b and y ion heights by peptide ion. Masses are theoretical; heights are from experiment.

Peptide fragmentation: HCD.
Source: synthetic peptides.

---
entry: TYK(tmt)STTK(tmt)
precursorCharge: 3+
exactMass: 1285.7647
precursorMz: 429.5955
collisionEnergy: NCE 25
productMz: [239.165, 265.118, 311.692, 355.208, 376.276, 405.732, 477.323, 511.834, 578.371, 593.366, 622.376, 665.403, 709.408]
rel_int: [4, 22, 40, 11, 42, 4, 100, 96, 27, 7, 27, 35, 5]
annotation: ["y2^2+", "b2", "b3^2+", "b4^2+", "y1", "b5^2+", "y2", "y5^2+", "y3", "y6^2+", "b3", "y4", "b4"]

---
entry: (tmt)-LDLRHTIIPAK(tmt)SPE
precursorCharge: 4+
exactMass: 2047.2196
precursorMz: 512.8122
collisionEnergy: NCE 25
productMz: [245.113, 332.145, 360.224, 397.919, 429.250, 458.281, 483.290, 485.792, 539.832, 573.034, 596.374, 602.045, 689.403, 760.440, 857.493]
rel_int: [39, 10, 2, 4, 16, 6, 2, 1, 17, 39, 34, 100, 2, 1, 5]
annotation: ["y2", "y3", "b7^3+", "b8^3+", "y6^2+", "b2", "b6^2+", "y7^2+", "b7^2+", "b11^3+", "b8^2+", "b12^3+", "y4", "y5", "y6"]

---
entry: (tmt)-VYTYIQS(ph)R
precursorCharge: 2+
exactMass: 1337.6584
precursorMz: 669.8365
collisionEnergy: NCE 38
productMz: [175.119, 329.239, 492.302, 593.350, 756.413, 869.497, 997.556]
rel_int: [93, 92, 50, 100, 97, 32, 10]
annotation: ["y1", "b1", "b2", "b3", "b4", "b5", "b6"]

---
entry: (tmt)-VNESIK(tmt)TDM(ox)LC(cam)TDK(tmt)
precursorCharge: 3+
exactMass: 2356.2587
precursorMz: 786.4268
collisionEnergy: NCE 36
productMz: [329.239, 376.276, 443.282, 491.303, 565.353, 572.324, 592.350, 615.877, 673.390, 746.908, 752.381, 772.440, 865.465, 893.478, 991.502, 1012.500, 1015.021, 1345.773]
rel_int: [30, 83, 13, 13, 17, 17, 17, 9, 100, 4, 22, 17, 13, 4, 9, 9, 4, 4]
annotation: ["b1", "y1", "b2", "y2", "b6^2+", "b3", "y3", "b7^2+", "b8^2+", "b9^2+", "y4", "b5", "y5", "y11^2+", "b13^2+", "y6", "y13^2+", "b8"]